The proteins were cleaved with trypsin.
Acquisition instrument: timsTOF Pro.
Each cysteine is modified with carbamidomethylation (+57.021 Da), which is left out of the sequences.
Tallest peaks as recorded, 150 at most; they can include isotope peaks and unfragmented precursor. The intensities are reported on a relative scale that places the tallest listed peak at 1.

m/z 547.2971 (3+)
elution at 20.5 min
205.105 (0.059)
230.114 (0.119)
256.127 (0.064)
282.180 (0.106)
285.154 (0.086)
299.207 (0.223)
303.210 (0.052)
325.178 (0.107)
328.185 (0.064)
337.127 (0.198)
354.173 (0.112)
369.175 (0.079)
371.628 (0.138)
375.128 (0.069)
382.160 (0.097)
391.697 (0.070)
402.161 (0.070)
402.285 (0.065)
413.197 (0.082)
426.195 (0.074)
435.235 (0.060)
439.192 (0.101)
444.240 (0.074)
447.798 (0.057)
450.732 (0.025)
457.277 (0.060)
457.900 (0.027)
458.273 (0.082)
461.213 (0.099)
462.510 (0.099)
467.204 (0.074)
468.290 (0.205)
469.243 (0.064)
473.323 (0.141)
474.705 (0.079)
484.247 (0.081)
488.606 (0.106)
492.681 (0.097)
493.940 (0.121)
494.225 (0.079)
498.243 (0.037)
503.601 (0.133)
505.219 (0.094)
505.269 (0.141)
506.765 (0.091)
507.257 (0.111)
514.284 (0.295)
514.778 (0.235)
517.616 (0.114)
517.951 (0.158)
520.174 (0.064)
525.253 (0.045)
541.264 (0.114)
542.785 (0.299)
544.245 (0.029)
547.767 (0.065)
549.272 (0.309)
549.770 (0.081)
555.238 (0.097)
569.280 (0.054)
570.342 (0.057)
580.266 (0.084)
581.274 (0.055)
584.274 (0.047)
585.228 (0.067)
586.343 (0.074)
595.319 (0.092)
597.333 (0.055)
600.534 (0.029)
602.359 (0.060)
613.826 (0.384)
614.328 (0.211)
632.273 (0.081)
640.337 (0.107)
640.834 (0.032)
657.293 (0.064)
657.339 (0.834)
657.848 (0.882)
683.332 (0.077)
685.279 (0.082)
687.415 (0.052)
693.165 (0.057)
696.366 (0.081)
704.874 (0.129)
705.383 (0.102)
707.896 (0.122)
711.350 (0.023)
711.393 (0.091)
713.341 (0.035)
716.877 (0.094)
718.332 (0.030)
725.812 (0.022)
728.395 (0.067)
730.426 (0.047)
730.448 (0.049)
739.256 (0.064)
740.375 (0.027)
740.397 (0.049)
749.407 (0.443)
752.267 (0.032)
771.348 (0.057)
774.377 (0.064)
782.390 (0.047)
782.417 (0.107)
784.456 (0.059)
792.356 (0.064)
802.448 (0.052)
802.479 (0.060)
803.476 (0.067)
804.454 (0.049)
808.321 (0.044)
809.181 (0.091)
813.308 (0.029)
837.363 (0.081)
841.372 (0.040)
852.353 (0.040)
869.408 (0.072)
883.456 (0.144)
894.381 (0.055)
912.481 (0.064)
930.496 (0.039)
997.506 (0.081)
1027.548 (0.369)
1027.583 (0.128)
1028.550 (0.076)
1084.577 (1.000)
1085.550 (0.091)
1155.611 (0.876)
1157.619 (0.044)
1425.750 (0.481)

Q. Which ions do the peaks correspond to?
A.
303.210 y2
402.285 y3
473.323 y4
602.359 y5
730.426 y6
930.496 y8
1027.548 y9
514.284 y9(2+)
1084.577 y10
542.785 y10(2+)
1155.611 y11
613.826 y12(2+)
657.339 y13(2+)
749.407 y15(2+)
912.481 y8-H2O
505.269 y9-H2O(2+)
704.874 y14-H2O(2+)
740.397 y15-H2O(2+)
595.319 b8-H2O
230.114 internal SAA
426.195 internal PEAQ
555.238 internal PEAQE
614.328 y12(2+) isotope
1028.550 y9 isotope

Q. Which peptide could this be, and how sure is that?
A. AAALSAAGPEAQEAVRK (near certain, 99%)

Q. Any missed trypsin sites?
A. 1, on the C-terminal side of R16.

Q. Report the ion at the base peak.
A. Ion: y10. m/z: 1084.577. Corresponds to the last 10 residues (GPEAQEAVRK), charge 1+.

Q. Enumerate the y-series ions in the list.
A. y2, y3, y4, y5, y6, y8, y9, y10, y11, y12, y13 and y15.

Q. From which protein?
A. Sodium export permease protein (CCNA_03407, A0A0H3CBI4), residues 83 to 99.